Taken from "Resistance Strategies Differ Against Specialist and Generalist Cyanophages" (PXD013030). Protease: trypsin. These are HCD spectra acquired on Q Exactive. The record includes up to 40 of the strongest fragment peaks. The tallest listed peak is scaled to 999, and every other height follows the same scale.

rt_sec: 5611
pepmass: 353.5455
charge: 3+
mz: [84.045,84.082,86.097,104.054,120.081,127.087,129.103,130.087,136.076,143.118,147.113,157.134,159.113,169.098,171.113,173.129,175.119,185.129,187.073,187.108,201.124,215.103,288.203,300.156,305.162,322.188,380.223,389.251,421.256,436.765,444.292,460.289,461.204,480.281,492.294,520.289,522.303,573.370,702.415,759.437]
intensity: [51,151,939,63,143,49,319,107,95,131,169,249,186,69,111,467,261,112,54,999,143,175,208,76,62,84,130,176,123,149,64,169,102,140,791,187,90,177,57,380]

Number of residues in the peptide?
Peptide length = 11 residues.

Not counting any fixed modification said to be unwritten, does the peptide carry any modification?
None to report.

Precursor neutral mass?
1057.615 Da, where the mass equals 3 times (m/z − 1.00728).

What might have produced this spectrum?
VSLGELAGGKK 99%

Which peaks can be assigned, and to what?
84.045	imm. E-18
84.082	imm. K-17
86.097	imm. L/I
129.103	y_1-18
130.087	y_1-17
143.118	LG-28 internal
147.113	y_1
157.134	LA-28 internal
159.113	a_2
169.098	b_2-18
171.113	LG internal
173.129	SL-28 internal
185.129	LA internal
187.073	GE internal
187.108	b_2
201.124	SL internal
300.156	LGE internal
380.223	y_8^2
389.251	y_4
436.765	y_9^2
460.289	y_5
480.281	y_10^2
573.370	y_6
702.415	y_7
759.437	y_8

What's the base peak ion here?
The peak at m/z 187.108 is b_2: the first 2 residues (VS), charge 1+.